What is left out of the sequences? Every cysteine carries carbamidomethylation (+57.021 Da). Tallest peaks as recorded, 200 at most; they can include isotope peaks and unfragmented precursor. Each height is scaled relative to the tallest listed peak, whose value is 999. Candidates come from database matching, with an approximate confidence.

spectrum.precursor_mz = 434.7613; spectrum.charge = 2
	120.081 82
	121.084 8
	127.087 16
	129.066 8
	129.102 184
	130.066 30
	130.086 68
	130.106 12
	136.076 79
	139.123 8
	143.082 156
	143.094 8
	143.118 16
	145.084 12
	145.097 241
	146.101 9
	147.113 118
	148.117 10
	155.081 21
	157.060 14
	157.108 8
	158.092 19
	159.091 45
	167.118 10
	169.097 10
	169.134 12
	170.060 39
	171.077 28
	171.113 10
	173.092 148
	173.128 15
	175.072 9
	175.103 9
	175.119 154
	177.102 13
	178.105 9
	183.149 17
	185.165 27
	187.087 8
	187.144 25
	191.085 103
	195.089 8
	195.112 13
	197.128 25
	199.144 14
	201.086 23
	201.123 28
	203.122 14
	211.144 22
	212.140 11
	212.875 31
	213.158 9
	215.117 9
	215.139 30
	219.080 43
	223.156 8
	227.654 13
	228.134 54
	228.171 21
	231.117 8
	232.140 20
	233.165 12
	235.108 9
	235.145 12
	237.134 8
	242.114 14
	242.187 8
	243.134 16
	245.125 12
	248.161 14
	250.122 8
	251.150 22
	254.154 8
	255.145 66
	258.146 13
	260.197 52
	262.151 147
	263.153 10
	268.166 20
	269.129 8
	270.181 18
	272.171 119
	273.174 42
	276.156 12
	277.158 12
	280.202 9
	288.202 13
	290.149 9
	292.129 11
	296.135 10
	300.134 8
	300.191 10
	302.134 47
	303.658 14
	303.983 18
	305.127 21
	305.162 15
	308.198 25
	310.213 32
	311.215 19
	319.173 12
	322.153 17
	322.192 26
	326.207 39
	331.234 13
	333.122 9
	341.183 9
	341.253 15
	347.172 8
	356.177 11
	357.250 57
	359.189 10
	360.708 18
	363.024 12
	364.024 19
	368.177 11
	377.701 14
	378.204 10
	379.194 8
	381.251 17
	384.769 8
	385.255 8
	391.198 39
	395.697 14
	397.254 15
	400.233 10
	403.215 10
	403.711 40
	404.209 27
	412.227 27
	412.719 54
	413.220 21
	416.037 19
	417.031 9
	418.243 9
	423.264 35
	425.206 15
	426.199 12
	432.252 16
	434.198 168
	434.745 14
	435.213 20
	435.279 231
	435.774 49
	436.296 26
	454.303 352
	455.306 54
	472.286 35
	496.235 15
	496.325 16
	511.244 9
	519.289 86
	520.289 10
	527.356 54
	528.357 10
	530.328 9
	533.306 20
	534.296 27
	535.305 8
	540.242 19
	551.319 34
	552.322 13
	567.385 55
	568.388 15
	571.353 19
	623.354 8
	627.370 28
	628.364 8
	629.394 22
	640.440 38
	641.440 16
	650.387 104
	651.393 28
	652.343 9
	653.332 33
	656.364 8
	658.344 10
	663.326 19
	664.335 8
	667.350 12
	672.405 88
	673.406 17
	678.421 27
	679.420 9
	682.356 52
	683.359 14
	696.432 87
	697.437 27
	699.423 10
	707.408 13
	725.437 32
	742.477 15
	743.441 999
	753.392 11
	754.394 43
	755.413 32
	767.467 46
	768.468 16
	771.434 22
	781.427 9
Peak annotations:
147.11	y1+ +K
260.20	y2+ +L
357.25	y3+ +P
454.30	y4+ +P
227.65	y4++
567.39	y5+ +L
696.43	y6+ +E
767.47	y7+ +A
173.09	b2+ +TA
302.13	b3+ +E
129.10	y1-H2O+
130.09	y1-NH3+
242.19	y2-H2O+
678.42	y6-H2O+
155.08	b2-H2O+
145.10	a2+
308.20	internal LPP
130.11	y1-H2O+ M+1
146.10	a2+ M+1
148.12	y1+ M+1
455.31	y4+ M+1
568.39	y5+ M+1
679.42	y6-H2O+ M+1
697.44	y6+ M+1
768.47	y7+ M+1
What it could be: {"TAELPPLK": "99%"}
Molecular formula: C40H69N9O12
Theoretical neutral mass: 867.5066 Da
Error: +1.7 ppm
Share of listed intensity explained: 24%
Bond coverage: 7 of 7
Protein's organism: Homo sapiens
Precursor neutral mass: 867.508 Da
Order taken from the database: none

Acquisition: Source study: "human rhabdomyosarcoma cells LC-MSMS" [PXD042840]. The biological material was derived from Homo sapiens. Recorded for this sample: strain: RD cell line; EV-A71 strain H; material: cells; medium: DMEM with 2% FBS; treatment: EV-A71 infection + vehicle (PBS); dose: MOI 0.01; time: 24 h. The protein sample was treated with trypsin for digestion. MS/MS on Q Exactive HF, fragmentation by HCD.